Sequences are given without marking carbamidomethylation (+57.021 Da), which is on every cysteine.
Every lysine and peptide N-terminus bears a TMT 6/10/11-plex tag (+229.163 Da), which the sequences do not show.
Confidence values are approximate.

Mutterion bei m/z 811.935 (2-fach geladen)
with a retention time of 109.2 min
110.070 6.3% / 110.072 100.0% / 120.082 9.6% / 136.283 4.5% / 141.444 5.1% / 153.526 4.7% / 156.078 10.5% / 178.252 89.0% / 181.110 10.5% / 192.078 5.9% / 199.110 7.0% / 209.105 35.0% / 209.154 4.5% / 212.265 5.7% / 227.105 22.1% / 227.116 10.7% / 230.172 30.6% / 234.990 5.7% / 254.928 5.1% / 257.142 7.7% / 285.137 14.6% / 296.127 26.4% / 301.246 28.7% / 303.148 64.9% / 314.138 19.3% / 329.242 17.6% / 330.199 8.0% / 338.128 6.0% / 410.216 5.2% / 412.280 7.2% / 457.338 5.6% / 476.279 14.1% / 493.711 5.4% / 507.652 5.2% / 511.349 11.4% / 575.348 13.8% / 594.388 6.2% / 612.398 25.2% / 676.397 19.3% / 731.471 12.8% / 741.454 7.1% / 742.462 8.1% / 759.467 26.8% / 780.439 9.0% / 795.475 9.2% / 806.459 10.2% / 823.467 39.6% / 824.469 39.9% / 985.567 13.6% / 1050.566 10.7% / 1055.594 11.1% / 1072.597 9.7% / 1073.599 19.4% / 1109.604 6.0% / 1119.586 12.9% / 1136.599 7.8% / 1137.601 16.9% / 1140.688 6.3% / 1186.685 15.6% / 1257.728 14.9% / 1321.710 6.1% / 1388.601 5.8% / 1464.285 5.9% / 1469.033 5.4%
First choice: VM(ox)VTFPESIAHF (99%)
PTMs: oxidation on M2
Elemental formula: C73[13C]4H116N15[15N]O20S
Calculated monoisotopic mass: 1621.8377 Da
Backbone bonds with an ion: 7 of 11
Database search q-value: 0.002
Protein's organism: Desulfitobacterium hafniense
Precursor neutral mass: 1621.855 Da
Cleavage: one end was not made by the enzyme
Annotation: 110.072 is imm H, 120.082 is imm F, 230.172 is tag ion, 285.137 is y(2)-H2O, 296.127 is internal PES-H2O, 301.246 is a(1), 303.148 is y(2), 314.138 is internal PES, 329.242 is b(1), 412.280 is b(2)-CH4SO, 476.279 is b(2), 511.349 is b(3)-CH4SO, 575.348 is b(3), 612.398 is b(4)-CH4SO, 676.397 is b(4), 759.467 is b(5)-CH4SO, 795.475 is a(5), 823.467 is b(5), 824.469 is b(5)+i, 985.567 is b(7)-CH4SO, 1072.597 is b(8)-CH4SO, 1136.599 is b(8)

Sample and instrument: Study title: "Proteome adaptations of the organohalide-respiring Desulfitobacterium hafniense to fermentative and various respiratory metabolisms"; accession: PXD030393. organism=Desulfitobacterium hafniense DCB-2. Conditions of this sample: strain: DCB-2; material: cells; extract: OFF-Gel peptide fraction; fraction: 05. The proteins underwent trypsin digestion. MS instrument: Orbitrap Fusion Lumos | fragmentation: HCD.